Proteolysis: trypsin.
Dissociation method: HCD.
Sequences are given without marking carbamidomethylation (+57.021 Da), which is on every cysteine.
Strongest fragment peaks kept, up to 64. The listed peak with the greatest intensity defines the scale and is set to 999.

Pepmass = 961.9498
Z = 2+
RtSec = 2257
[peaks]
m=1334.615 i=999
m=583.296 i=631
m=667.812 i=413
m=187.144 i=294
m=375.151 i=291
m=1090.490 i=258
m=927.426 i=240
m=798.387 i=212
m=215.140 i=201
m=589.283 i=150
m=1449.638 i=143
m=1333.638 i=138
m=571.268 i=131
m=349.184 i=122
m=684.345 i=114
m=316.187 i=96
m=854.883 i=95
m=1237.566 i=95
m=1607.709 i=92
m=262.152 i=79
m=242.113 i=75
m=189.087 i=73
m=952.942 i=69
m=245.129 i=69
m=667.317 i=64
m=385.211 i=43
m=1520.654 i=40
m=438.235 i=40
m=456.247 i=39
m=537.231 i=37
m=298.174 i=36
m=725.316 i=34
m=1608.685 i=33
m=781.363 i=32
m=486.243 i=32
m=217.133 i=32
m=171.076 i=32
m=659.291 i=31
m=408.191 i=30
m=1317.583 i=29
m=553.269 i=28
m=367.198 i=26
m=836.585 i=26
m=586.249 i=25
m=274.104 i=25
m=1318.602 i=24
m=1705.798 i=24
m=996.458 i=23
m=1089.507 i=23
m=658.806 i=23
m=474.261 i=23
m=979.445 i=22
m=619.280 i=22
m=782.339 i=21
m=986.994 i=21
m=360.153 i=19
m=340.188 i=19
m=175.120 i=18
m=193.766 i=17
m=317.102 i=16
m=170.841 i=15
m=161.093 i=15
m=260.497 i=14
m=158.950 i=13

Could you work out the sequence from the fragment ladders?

From precursor m/z 961.9498 and charge 2+, the neutral mass comes to 1921.885 Da.

The y ions, taken from the C-terminus, build up from water plus a proton (19.018):
y1 175.120: +156.102 = R
y2 262.152: +87.032 = S
y3 349.184: +87.032 = S
y4 486.243: +137.059 = H
y5 583.296: +97.053 = P
y6 684.345: +101.049 = T
y7 798.387: +114.042 = N
y8 927.426: +129.039 = tentatively E
y9 1090.490: +163.064 = Y
y10 1237.566: +147.076 = F
y11 1334.615: +97.049 = P
y12 1449.638: +115.023 = D
y14 1607.709: +158.071 = a gap that may be A + S, or G + T (this step gives no order)
Mass difference, last y ion to MH+: 315.18 = a stretch of undetermined residues

The b-ion series, read from the N-terminus, with a start of 1.007 (one proton):
b2 215.140: +214.133 = a gap that may be L/I + T (this step gives no order)
b3 316.187: +101.047 = T
b5 474.261: +158.074 = a gap that may be A + S, or G + T (this step gives no order)
b6 589.283: +115.022 = D
b? 996.458: +407.175 = a stretch of undetermined residues

Sequence with mass gaps: [214.133]T[158.074]DPFY[129.039]NTPHSSR.

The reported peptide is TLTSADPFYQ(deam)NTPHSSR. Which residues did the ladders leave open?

- TL: calculated 214.132, observed 214.133
- SA: calculated 158.069, observed 158.074
- Q(deam): calculated 129.043, observed 129.039
Total: 1921.881 Da calculated, 1921.885 Da from the precursor.

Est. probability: 0.98
Labelled peaks:
* 161.093 = TS-CO internal
* 171.076 = TS-H2O internal
* 175.120 = y1
* 187.144 = a2
* 189.087 = TS internal
* 215.140 = b2
* 245.129 = y2-NH3
* 262.152 = y2
* 274.104 = SAD internal
* 298.174 = b3-H2O
* 316.187 = b3
* 349.184 = y3
* 375.151 = TSAD internal
* 385.211 = b4-H2O
* 408.191 = PFY internal
* 456.247 = b5-H2O
* 474.261 = b5
* 486.243 = y4
* 537.231 = y9-NH3^2
* 571.268 = b6-H2O
* 583.296 = y5
* 589.283 = b6
* 619.280 = y10^2
* 658.806 = y11-H2O^2
* 659.291 = y11-NH3^2
* 667.317 = y6-NH3
* 667.812 = y11^2
* 684.345 = y6
* 725.316 = y12^2
* 781.363 = y7-NH3
* 798.387 = y7
* 854.883 = y15^2
* 927.426 = y8
* 952.942 = p-H2O^2
* 996.458 = b9
* 1090.490 = y9
* 1237.566 = y10
* 1317.583 = y11-NH3
* 1334.615 = y11
* 1449.638 = y12
* 1607.709 = y14